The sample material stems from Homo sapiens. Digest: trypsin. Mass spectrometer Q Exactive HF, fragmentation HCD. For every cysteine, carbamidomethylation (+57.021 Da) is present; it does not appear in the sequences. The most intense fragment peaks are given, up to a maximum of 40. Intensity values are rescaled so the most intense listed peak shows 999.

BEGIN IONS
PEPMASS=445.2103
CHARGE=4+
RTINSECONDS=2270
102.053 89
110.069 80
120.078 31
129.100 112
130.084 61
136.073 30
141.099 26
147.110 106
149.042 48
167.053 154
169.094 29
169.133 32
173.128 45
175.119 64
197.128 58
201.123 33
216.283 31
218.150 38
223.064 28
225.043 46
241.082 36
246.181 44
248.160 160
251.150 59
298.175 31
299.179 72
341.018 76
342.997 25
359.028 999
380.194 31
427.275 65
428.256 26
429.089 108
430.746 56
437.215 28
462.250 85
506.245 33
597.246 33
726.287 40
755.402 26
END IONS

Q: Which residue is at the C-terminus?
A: K, that is, lysine.

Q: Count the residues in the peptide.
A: It contains 16 residues.

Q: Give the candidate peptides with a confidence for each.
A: IHEGCEEPATHN(deam)ALAK (strong)

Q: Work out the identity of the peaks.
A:
- H immonium, 110.07
- y1, 147.11
- y2-NH3, 201.12
- y2, 218.15
- b2, 251.15
- b3, 380.19
- b4, 437.22
- y9++, 462.25
- b5, 597.25
- b6, 726.29
- y7, 755.40

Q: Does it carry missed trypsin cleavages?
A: None present.

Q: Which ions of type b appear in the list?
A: b2, b3, b4, b5 and b6.

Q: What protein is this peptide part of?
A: Clathrin heavy chain 1 (CLTC, Q00610), residues 866 to 881.